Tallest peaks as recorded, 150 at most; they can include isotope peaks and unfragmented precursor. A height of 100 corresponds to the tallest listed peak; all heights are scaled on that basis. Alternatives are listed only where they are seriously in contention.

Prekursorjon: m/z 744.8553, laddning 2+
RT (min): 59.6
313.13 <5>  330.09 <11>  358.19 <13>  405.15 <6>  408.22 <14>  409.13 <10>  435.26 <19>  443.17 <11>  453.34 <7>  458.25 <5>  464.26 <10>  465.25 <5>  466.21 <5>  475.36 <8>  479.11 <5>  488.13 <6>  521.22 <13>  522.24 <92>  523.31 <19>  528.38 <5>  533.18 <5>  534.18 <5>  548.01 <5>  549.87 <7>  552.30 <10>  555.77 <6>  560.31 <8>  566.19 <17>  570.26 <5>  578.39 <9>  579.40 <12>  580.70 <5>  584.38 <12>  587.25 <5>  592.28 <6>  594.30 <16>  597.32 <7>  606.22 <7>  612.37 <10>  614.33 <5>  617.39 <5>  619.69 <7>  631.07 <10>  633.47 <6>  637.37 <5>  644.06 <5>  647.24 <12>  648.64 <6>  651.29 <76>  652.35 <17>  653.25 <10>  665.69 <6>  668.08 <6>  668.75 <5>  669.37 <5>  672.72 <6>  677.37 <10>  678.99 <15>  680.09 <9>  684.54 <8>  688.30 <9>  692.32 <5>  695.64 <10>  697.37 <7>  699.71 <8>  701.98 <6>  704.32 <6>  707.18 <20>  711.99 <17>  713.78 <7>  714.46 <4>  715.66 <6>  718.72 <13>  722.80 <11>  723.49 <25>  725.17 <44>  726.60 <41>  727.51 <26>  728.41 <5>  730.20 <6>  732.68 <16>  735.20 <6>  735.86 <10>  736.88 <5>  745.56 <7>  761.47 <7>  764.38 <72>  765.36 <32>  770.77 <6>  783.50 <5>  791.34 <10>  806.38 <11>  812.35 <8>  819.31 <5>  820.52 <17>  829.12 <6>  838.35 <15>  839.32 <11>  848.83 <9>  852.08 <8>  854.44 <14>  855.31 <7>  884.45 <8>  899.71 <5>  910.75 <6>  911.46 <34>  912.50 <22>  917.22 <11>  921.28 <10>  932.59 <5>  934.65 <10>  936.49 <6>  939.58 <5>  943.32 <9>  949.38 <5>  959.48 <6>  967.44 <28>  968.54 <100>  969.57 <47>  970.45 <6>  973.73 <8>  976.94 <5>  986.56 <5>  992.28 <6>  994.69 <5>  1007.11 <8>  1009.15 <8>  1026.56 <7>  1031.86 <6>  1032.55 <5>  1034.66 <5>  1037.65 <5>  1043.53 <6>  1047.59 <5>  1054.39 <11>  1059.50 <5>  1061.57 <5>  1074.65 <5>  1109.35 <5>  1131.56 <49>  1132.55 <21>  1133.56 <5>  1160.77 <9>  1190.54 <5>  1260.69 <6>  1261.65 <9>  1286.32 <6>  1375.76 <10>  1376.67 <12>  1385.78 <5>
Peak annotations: y3 (435.26), y4 (522.24), y5 (651.29), y6 (764.38), y7 (911.46), y8 (968.54), y9 (1131.56), y10++ (631.07), y11 (1375.76), y11++ (688.30), b3 (358.19), b4 (521.22), b6 (725.17), b7 (838.35), b8 (967.44), b9 (1054.39), b5-H2O (560.31), b8-H2O (949.38), a3 (330.09), prec-H2O++ (735.86), y4 isotope (523.31), y5 isotope (652.35), y6 isotope (765.36), b7 isotope (839.32), y7 isotope (912.50), y8 isotope (969.57), y9 isotope (1132.55)
Interpretation: IN(deam)EYGFIESPYR
Conf.: probable, 95%
Modified residues: deamidation on N2
Monoisotopic mass: 1487.6933 Da
Error: +1.9 ppm
Matched intensity: 44%
Order not fixed by the main ion series: P10-R12

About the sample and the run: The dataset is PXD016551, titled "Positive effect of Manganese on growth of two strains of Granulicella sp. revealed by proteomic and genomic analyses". In terms of species, the sample is from Granulicella sp. Conditions of this sample: strain: WH15; genome: CP042596; material: cells (cytosolic protein extract); time: day 4 of growth; medium: PSYL5 medium. Digestion of the proteins employed trypsin. The mass spectrometer used was LTQ Orbitrap Velos, with CID as the fragmentation method. Fragment tolerance: 0.5 m/z.